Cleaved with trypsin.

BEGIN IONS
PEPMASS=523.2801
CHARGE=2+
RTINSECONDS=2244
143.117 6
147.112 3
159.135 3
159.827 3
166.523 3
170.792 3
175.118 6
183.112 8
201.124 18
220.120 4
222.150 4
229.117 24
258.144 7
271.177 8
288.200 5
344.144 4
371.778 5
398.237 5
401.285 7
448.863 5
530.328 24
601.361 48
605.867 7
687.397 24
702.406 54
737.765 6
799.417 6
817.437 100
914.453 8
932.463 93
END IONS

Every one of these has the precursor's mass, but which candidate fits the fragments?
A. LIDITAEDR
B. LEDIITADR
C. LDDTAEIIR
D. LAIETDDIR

Best fit: C
Totals of matched b and y ions: 2 for A, 2 for B, 10 for C and 3 for D.

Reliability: almost certain, 99%
Identified fragments:
175.118,y1
201.124,a2
229.117,b2
271.177,y2-NH3
288.200,y2
344.144,b3
401.285,y3
530.328,y4
601.361,y5
702.406,y6
799.417,y7-H2O
817.437,y7
914.453,y8-H2O
932.463,y8